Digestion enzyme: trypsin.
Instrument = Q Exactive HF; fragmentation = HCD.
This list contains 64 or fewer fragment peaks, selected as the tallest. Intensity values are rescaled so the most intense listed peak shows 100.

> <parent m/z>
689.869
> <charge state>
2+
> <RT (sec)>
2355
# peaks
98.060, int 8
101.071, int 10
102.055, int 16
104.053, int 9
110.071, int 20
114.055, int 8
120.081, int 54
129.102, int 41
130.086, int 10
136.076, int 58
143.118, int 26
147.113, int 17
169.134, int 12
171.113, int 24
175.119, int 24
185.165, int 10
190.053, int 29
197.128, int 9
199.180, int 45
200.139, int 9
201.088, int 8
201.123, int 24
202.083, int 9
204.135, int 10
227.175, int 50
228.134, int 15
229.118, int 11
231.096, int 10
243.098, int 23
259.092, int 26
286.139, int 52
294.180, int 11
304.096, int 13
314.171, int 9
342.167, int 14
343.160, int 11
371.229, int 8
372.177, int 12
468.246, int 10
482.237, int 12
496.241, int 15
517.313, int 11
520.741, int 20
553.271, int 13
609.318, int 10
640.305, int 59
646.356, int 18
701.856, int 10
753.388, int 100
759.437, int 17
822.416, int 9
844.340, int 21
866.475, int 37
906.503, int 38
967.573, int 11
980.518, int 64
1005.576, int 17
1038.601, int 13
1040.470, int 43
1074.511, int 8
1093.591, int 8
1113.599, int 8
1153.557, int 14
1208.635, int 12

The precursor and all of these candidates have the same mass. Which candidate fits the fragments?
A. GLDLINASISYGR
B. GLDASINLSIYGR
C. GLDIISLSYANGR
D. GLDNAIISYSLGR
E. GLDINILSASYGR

E, namely GLDINILSASYGR. Matched b and y fragment ions: 8 for A, 5 for B, 6 for C, 5 for D and 11 for E.

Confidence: 99%
Ions assigned:
753.388: y7
980.518: y9
640.305: y6
136.076: immonium Y
286.139: b3
866.475: y8
143.118: a2
175.119: y1
171.113: b2
496.241: b5-NH3
553.271: y5
1208.635: y11
482.237: y4
343.160: int DIN
609.318: b6-NH3
1093.591: y10